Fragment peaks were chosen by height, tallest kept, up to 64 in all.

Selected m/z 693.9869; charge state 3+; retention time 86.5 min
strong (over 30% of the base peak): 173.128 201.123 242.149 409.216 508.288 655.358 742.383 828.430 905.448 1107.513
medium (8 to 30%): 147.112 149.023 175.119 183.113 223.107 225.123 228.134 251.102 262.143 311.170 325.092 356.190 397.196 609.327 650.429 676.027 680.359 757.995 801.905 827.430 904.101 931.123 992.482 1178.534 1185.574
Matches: {"LQNLDGTC[+57.0215]ADSYSFVFSR": "99%"}
Mods: carbamidomethylation on C8
Precursor mass error: +1.0 ppm
Explained intensity: 55%
Source protein: Retinol-binding protein 4 (Rbp4, Q00724)
Residues: 140-157
Protein's organism: Mus musculus
Neutral mass: 2078.939 Da
Ion assignments:
| m/z | ion |
|---|---|
| 175.119 | y1 +R |
| 409.216 | y3 +FS |
| 508.288 | y4 +V |
| 655.358 | y5 +F |
| 905.448 | y7 +YS |
| 992.482 | y8 +S |
| 1107.513 | y9 +D |
| 1178.534 | y10 +A |
| 242.149 | b2 +LQ |
| 356.190 | b3 +N |
| 742.383 | b7 |
| 225.123 | b2-NH3 |
| 223.107 | int SY-CO |
| 228.134 | int NL |
| 251.102 | int SY |

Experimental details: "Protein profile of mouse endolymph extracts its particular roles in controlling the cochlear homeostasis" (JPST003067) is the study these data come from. The sample comes from Mus musculus. The enzyme used for digestion was trypsin. MS/MS acquired on Q Exactive.